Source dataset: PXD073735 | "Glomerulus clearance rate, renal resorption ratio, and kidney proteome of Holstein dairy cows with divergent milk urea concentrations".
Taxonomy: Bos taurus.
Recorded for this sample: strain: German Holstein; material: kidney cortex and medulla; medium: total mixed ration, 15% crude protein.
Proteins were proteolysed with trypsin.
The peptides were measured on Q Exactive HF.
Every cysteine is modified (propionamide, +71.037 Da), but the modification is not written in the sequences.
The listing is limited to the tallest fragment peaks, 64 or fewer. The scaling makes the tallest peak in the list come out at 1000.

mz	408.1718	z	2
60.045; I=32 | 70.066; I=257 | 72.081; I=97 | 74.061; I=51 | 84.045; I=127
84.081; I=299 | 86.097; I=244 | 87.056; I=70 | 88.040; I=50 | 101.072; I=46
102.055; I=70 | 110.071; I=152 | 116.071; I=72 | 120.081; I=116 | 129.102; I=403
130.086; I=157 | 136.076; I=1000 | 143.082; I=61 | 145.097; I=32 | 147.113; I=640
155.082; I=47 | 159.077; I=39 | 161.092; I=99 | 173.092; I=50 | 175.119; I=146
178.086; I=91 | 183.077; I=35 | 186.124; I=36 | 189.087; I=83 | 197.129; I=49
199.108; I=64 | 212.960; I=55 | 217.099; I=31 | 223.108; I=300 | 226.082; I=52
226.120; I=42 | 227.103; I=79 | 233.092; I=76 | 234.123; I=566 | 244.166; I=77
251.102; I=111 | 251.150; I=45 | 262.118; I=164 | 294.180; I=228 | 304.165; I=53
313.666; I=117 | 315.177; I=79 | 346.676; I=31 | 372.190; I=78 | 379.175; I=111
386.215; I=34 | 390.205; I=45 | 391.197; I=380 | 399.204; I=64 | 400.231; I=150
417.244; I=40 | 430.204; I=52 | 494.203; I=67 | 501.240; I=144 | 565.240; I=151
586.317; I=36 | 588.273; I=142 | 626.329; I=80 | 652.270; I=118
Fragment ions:
175.119 y_1 +R
379.175 y_3 +GM[Oxidation]
494.203 y_4 +D
565.240 y_5 +A
652.270 y_6 +S
251.102 b_2 +YS
315.177 y_3-CH4SO
430.204 y_4-CH4SO
501.240 y_5-CH4SO
588.273 y_6-CH4SO
233.092 b_2-H2O
223.108 a_2
60.045 imm(S)
88.040 imm(D)
136.076 imm(Y)
Plausible peptides:
* YSADGM[Oxidation]R | 0.99
PTMs: oxidation on M6; Monoisotopic mass: 814.3280 Da; Mass error: +1.3 ppm; Protein: Leucine--tRNA ligase, cytoplasmic (LARS1, A0A3S5ZPT9); Protein positions: 734-740; Observed mass: 814.329 Da; Residues whose order the peaks leave open: G5-M6